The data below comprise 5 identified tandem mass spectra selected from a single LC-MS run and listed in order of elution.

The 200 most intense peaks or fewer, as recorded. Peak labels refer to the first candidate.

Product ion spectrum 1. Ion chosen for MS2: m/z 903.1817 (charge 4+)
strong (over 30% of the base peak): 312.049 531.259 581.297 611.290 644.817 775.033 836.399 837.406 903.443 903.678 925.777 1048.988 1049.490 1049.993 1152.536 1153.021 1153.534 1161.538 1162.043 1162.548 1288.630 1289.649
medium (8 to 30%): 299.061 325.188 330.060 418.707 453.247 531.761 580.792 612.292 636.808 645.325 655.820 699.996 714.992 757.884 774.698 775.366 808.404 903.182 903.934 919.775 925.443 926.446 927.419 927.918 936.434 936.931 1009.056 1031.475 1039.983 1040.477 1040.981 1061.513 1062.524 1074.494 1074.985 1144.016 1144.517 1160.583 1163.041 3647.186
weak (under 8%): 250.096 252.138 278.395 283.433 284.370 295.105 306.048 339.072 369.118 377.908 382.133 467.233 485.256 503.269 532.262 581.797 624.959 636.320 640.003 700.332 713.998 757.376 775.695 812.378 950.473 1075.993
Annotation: y4+ (503.269); y4++ (252.138); y17++ (936.434); y19++ (1048.988); y21++ (1161.538); y21+++ (774.698); y25+++ (925.443); b6+ (611.290); b8+ (836.399); b8++ (418.707); b9++ (467.233); b10+ (1061.513); b10++ (531.259); b11+ (1160.583); b11++ (580.792); b12+ (1288.630); b12++ (644.817); b14++ (757.376); y4-H2O+ (485.256); y17-H2O++ (927.419); y19-H2O++ (1039.983); y21-H2O++ (1152.536); y21-NH3++ (1153.021); b12-NH3++ (636.320); a8+ (808.404); prec++++ (903.182); int. PQV (325.188); int. QPQV (453.247); b10++ isotope (531.761); b10++ 2nd isotope (532.262); b6+ isotope (612.292); b14++ isotope (757.884); b8+ isotope (837.406); y17-H2O++ isotope (927.918); y17++ isotope (936.931); y19-H2O++ isotope (1040.477); y19-H2O++ 2nd isotope (1040.981); y19++ isotope (1049.490); y19++ 2nd isotope (1049.993); b10+ isotope (1062.524); y21++ isotope (1162.043); y21++ 2nd isotope (1162.548); y21++ 3rd isotope (1163.041)
Ranked matches:
* GGDRPQPQPQVQPQPQPEQQGGSGWNRGDRGDR	very likely
Bond coverage: 9 of 32; Observed mass: 3608.698 Da; Order not fixed by the main ion series: G1-Q6, P7-Q8, P13-Q14, P15-Q16, P17-D29, R30-R33

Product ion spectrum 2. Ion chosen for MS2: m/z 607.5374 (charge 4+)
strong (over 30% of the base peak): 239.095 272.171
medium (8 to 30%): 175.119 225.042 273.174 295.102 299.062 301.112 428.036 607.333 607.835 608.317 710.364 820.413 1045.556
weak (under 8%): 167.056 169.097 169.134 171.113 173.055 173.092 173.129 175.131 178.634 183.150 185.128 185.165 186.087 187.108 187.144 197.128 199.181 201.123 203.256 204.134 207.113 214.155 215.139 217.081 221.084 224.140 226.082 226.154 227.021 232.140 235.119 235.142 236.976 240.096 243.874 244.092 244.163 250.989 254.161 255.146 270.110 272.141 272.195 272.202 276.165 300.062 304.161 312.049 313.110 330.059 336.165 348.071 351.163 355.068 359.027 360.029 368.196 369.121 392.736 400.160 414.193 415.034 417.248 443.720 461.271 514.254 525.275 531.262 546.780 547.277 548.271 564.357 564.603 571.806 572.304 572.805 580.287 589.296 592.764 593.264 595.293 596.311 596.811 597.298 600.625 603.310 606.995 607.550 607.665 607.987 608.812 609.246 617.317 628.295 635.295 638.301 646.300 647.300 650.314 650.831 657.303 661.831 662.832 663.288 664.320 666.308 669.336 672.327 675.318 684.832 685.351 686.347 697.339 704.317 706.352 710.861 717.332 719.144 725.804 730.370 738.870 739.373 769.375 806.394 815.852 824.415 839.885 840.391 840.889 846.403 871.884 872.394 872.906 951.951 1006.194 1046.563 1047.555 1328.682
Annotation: y1+ (175.119); y2+ (272.171); y6+ (646.300); y7+ (717.332); y15++ (871.884); b2+ (173.055); b3+ (301.112); b4+ (414.193); b7+ (685.351); b12++ (657.303); y2-H2O+ (254.161); y2-NH3+ (255.146); y6-H2O+ (628.295); y2+ isotope (273.174); y6+ isotope (647.300)
Ranked matches:
* GDQIITGYRDHGHM[+15.9949]LAAGMDPR	very likely
Bond coverage: 9 of 21; Observed mass: 2426.120 Da; Order not fixed by the main ion series: G1-D2, I5-G7, Y8-G12, H13-L15, A17-D20

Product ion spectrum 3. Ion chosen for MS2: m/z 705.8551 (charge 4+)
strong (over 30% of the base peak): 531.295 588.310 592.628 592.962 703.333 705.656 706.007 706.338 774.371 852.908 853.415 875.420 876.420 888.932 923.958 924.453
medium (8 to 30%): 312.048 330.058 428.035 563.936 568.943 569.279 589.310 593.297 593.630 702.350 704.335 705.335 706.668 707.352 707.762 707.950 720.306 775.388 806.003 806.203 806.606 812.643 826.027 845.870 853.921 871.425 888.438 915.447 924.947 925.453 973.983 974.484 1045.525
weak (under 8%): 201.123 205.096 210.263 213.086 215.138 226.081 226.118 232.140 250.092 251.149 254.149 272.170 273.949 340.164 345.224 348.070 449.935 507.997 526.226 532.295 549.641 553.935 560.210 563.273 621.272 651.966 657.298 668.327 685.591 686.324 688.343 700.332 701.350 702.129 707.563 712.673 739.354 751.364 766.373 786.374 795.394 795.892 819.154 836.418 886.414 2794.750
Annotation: y2+ (232.140); y3+ (345.224); y6+ (588.310); y7+ (703.333); y8+ (774.371); y9+ (875.420); y10+ (974.484); y11+ (1045.525); b2+ (205.096); b5+ (531.295); b15++ (852.908); b15+++ (568.943); b16++ (888.438); b16+++ (592.628); b17++ (923.958); b17-NH3++ (915.447); prec-H2O++++ (701.350); int. VT (201.123); int. PQ (226.118); b5+ isotope (532.295); b15+++ isotope (569.279); y6+ isotope (589.310); b16+++ isotope (592.962); b16+++ 2nd isotope (593.297); b16+++ 3rd isotope (593.630); y7+ isotope (704.335); y7+ 2nd isotope (705.335); b15++ isotope (853.415); b15++ 2nd isotope (853.921); y9+ isotope (876.420); b16++ isotope (888.932); b17++ isotope (924.453); b17++ 2nd isotope (924.947); b17++ 3rd isotope (925.453)
Ranked matches:
* GFAVRPFKPQNM[+15.9949]SNNAAVTADGGEIGR	very likely
Bond coverage: 11 of 26; Observed mass: 2819.391 Da; Order not fixed by the main ion series: G1-F2, A3-R5, P6-N15, G22-E24, G26-R27

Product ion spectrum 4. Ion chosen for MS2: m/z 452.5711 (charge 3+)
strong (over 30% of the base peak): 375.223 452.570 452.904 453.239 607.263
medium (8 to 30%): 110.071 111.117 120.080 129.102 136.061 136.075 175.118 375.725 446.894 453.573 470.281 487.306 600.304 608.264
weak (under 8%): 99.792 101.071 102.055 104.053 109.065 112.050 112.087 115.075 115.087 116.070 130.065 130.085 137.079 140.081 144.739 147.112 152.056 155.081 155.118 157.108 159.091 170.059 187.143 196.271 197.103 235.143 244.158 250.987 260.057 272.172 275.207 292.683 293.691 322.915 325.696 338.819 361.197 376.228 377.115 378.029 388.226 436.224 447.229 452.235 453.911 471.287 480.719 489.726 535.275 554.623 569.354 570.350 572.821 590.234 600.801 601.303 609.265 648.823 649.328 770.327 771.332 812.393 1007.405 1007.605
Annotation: y1+ (175.118); y4+ (487.306); y4++ (244.158); y5++ (293.691); y6++ (375.223); y10++ (600.304); b3+ (361.197); b5+ (607.263); b6+ (770.327); y1-H2O+ (157.108); y4-NH3+ (470.281); y5-NH3+ (569.354); b2-NH3+ (197.103); b5-NH3+ (590.234); prec-NH3+++ (446.894); prec+++ (452.570); imm. M (104.053); imm. R-NH3 (112.087); imm. F (120.080); imm. Y (136.075); imm. Y isotope (137.079); y6++ isotope (375.725); y6++ 2nd isotope (376.228); prec-NH3+++ isotope (447.229); prec+++ isotope (452.904); prec+++ 2nd isotope (453.239); prec+++ 3rd isotope (453.573); y4-NH3+ isotope (471.287); y10++ isotope (600.801); y10++ 2nd isotope (601.303); b5+ isotope (608.264); b5+ 2nd isotope (609.265); b6+ isotope (771.332)
Ranked matches:
* RGFMDYVGVRR	near certain
Bond coverage: 6 of 10; Observed mass: 1354.691 Da; Order not fixed by the main ion series: G2-F3, M4-D5, G8-R10

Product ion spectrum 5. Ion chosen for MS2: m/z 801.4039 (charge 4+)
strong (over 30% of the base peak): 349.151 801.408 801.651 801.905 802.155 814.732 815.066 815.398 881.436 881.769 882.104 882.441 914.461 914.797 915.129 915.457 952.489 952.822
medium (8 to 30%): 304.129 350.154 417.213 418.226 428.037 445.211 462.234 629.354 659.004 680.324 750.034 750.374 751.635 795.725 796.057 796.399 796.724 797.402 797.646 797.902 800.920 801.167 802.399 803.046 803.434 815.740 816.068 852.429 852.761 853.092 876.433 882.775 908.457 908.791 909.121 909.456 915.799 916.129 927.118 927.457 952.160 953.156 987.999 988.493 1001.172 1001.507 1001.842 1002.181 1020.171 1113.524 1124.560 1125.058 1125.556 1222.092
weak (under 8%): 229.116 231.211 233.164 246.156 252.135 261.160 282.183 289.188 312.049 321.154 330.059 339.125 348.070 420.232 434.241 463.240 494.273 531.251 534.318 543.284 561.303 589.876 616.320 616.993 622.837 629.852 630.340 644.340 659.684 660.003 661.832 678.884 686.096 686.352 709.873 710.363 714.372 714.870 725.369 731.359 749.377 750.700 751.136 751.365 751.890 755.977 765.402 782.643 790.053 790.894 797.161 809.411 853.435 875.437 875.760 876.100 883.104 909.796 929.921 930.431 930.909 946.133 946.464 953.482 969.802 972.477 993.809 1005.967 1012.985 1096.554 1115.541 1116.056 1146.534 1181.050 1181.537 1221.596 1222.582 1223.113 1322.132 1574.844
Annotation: y3+ (289.188); y4+ (418.226); y6+ (680.324); y17++ (987.999); y17+++ (659.004); y20++ (1124.560); y20+++ (750.034); y21+++ (795.725); y22++ (1221.596); y22+++ (814.732); y23+++ (852.429); y24+++ (881.436); y25+++ (914.461); y26+++ (952.160); y26++++ (714.372); y27+++ (1001.172); y27++++ (751.136); b3+ (349.151); b4+ (462.234); b5+ (561.303); b22+++ (803.434); y20-H2O++ (1115.541); b4-NH3+ (445.211); b5-H2O+ (543.284); b11-NH3+ (1096.554); b19-NH3++ (1012.985); a3+ (321.154); a4+ (434.241); prec++++ (801.408); int. LD (229.116); int. FI-CO (233.164); int. FI (261.160); b3+ isotope (350.154); b4+ isotope (463.240); y20+++ isotope (750.374); y21+++ isotope (796.057); y21+++ 2nd isotope (796.399); y22+++ isotope (815.066); y22+++ 2nd isotope (815.398); y22+++ 3rd isotope (815.740); y23+++ isotope (852.761); y23+++ 2nd isotope (853.092); y24+++ isotope (881.769); y24+++ 2nd isotope (882.104); y24+++ 3rd isotope (882.441); y25+++ isotope (914.797); y25+++ 2nd isotope (915.129); y25+++ 3rd isotope (915.457); y26+++ isotope (952.489); y26+++ 2nd isotope (952.822); y26+++ 3rd isotope (953.156); y17++ isotope (988.493); y27+++ isotope (1001.507); y27+++ 2nd isotope (1001.842); y27+++ 3rd isotope (1002.181); y20++ isotope (1125.058); y20++ 2nd isotope (1125.556)
Ranked matches:
* SNFIVSIGHGTDEGLFPRNPRLDFDEAAK	very likely
Bond coverage: 13 of 28; Observed mass: 3201.586 Da; Order not fixed by the main ion series: S1-N2, G10-D12, E13-L22, F24-D25, A27-K29

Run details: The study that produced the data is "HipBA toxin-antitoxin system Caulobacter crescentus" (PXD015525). Organism of origin: Caulobacter vibrioides NA1000. Cells lysed by pressure disruption, TCA/acetone protein precipitation, Lys-C/trypsin digestion, SCX fractionation, Fe-IMAC phosphopeptide enrichment; nano-LC C18 reversed phase, Q Exactive data-dependent MS/MS, positive mode. Proteolysis was carried out with trypsin. These are HCD spectra acquired on Q Exactive.